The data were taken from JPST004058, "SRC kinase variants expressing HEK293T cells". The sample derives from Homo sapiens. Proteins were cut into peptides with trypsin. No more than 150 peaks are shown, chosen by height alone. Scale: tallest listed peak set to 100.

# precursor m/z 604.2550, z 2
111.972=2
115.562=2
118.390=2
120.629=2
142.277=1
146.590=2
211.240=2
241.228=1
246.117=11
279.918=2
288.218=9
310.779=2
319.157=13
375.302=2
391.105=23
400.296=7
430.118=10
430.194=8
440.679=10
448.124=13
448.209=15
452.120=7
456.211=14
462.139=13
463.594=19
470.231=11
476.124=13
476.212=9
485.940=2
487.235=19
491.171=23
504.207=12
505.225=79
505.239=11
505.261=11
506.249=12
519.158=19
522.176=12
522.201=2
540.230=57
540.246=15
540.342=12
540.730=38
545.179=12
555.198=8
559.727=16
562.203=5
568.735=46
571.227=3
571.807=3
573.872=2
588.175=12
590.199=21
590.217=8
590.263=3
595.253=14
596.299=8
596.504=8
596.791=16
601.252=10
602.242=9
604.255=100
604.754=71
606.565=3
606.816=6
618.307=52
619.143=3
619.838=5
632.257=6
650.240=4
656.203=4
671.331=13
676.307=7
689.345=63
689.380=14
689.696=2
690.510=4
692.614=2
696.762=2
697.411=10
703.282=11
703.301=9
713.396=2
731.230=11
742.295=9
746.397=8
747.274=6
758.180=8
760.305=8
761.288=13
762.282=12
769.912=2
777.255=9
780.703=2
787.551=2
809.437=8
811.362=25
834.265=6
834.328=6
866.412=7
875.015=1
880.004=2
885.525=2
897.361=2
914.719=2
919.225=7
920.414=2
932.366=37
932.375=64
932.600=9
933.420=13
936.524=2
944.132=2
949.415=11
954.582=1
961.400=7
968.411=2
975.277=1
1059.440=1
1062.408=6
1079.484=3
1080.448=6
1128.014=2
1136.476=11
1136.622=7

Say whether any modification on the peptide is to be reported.
Affirmative: phosphorylation on Y4.

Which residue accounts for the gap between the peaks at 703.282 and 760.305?
Gap: 57.023 | Match: glycine (G) | Residue mass: 57.021

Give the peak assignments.
319.16 (y3), 505.23 (y5), 618.31 (y6), 689.35 (y7), 932.38 (y8), 540.23 (y9++), 568.74 (y10++), 519.16 (b4), 590.20 (b5), 703.28 (b6), 760.31 (b7), 430.19 (y4-H2O), 671.33 (y7-H2O), 1062.41 (y9-NH3), 559.73 (y10-H2O++), 742.30 (b7-H2O), 491.17 (a4), 562.20 (a5), 595.25 (precursor-H2O++), 604.26 (precursor++), 391.11 (internal-FY(ph)), 448.12 (internal-GFY(ph)), 462.14 (internal-FY(ph)A), 540.73 (y9++ iso1), 604.75 (precursor++ iso1)

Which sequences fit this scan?
AGFY(ph)ALGEGDK
Confidence in the match: 99%
Next best: none found

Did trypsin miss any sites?
There are none.

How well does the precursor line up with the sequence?
By calculation the m/z is 604.2552, which means an error of -0.3 ppm.